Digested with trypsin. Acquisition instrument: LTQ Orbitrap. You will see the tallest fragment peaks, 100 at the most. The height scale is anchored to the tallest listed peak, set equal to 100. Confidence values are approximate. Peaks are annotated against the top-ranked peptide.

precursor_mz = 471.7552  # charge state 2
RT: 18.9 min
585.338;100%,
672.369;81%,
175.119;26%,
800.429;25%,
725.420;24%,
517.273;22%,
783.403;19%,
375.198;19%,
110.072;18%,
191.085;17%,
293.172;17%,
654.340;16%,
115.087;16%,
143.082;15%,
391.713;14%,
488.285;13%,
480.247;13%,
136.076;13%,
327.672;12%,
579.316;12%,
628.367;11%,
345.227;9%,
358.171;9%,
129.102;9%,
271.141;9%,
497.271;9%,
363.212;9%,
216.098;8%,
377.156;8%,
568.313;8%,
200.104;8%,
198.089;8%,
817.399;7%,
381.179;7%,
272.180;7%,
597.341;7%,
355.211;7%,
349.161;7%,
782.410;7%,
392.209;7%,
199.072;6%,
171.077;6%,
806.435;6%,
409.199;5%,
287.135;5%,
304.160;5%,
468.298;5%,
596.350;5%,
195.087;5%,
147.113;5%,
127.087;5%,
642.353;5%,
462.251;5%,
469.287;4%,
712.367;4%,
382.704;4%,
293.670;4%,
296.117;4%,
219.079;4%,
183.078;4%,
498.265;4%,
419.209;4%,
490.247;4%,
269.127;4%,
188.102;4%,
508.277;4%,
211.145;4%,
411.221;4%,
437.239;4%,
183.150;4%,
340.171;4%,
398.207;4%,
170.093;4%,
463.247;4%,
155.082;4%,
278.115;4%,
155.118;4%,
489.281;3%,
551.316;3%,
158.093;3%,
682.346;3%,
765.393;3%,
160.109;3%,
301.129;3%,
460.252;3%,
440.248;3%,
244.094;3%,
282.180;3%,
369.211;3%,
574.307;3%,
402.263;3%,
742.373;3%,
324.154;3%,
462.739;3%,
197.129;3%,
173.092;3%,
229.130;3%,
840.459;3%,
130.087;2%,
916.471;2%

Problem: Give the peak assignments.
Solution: 175.119 y1; 304.160 y2; 375.198 y3; 488.285 y4; 585.338 y5; 293.172 y5++; 672.369 y6; 800.429 y7; 143.082 b2; 271.141 b3; 358.171 b4; 568.313 b6; 158.093 y1-NH3; 287.135 y2-NH3; 783.403 y7-NH3; 391.713 y7-H2O++; 392.209 y7-NH3++; 115.087 a2; 463.247 precursor-NH3++; 183.150 internal PL-CO; 188.102 internal QS-CO; 198.089 internal QS-H2O; 200.104 internal AQ; 211.145 internal PL; 216.098 internal QS; 282.180 internal PLA; 369.211 internal SPLA

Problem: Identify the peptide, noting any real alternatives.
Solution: AAQSPLAER (confidence 0.99)

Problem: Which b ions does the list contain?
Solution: b2, b3, b4 and b6.

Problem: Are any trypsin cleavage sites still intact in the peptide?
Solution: None present.

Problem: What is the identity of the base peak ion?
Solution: Assignment for m/z 585.338: y5, i.e. the last 5 residues (PLAER), charge 1+.